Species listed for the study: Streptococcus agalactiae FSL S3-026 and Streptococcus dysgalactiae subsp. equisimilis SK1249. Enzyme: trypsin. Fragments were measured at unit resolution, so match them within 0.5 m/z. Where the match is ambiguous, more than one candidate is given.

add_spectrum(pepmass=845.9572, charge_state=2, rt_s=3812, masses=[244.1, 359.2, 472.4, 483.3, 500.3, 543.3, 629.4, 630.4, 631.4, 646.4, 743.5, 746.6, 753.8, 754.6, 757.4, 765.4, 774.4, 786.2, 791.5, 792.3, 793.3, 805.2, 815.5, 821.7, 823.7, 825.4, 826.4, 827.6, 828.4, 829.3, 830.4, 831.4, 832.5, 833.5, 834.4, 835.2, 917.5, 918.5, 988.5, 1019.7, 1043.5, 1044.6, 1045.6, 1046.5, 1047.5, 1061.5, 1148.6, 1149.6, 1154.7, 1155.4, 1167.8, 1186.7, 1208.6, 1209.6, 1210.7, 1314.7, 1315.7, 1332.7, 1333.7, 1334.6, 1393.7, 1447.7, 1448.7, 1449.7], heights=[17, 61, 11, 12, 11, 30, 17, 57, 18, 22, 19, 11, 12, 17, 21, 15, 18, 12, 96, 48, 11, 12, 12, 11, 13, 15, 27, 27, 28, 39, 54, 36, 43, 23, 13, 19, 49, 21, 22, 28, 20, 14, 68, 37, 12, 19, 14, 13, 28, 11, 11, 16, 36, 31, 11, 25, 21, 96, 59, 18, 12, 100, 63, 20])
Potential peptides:
* ALLNAYGASSLSALDPK (99%)
PTMs: none
Formula: C75H123N19O25
Theoretical neutral mass: 1689.8938 Da
Error: +3.6 ppm
Fragment matches:
mz,ion
244.1,y2
359.2,y3
472.4,y4
483.3,b5
543.3,y5
629.4,b6-NH3
630.4,y6
631.4,y6 isotope
646.4,b6
743.5,y7
753.8,y15^2
757.4,b8-NH3
774.4,b8
830.4,y8
831.4,y8 isotope
917.5,y9
918.5,y9 isotope
988.5,y10
1043.5,b11-H2O
1044.6,b11-H2O isotope
1045.6,y11
1046.5,y11 isotope
1061.5,b11
1148.6,b12
1149.6,b12 isotope
1208.6,y12
1209.6,y12 isotope
1314.7,b14-H2O
1332.7,b14
1333.7,b14 isotope
1393.7,y14
1447.7,b15
1448.7,b15 isotope